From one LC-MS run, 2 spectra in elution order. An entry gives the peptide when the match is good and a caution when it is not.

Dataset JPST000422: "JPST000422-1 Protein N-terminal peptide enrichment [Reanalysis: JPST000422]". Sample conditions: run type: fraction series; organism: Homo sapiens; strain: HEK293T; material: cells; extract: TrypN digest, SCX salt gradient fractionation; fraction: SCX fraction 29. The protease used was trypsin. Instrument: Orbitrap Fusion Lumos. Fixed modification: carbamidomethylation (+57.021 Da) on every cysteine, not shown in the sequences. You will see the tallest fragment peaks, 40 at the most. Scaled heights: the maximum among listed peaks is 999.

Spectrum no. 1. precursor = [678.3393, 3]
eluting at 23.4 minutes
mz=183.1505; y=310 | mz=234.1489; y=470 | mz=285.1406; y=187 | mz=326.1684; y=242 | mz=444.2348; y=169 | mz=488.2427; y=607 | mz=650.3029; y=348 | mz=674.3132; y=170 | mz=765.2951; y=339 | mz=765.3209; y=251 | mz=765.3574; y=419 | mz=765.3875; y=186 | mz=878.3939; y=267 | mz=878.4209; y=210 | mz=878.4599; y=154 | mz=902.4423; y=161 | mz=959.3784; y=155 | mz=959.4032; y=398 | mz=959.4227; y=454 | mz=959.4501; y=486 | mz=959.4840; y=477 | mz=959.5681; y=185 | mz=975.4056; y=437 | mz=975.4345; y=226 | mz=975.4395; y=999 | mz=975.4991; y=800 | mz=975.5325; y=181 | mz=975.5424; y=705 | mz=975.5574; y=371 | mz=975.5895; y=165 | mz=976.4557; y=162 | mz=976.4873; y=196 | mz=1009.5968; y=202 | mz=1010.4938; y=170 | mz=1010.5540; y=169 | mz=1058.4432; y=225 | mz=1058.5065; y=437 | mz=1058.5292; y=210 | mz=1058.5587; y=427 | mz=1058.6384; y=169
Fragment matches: no ion series assigned
Putative IDs: no reliable match
Observed mass: 2031.996 Da

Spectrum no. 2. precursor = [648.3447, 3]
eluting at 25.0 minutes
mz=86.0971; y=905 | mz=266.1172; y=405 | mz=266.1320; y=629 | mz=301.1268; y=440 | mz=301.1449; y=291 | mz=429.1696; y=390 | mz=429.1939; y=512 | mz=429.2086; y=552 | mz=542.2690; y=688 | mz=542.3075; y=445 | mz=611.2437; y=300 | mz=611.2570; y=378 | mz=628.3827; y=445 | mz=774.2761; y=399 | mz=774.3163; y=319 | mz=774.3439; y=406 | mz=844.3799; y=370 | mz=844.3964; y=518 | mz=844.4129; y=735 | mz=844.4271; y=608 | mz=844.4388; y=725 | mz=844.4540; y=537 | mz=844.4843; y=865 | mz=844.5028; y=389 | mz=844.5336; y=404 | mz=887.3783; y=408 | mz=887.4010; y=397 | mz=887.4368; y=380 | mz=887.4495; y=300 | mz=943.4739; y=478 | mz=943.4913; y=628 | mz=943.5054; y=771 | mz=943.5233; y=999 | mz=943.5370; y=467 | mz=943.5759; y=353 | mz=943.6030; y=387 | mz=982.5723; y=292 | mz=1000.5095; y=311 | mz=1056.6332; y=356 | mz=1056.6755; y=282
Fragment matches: no ion series assigned
Putative IDs: none found
Observed mass: 1942.012 Da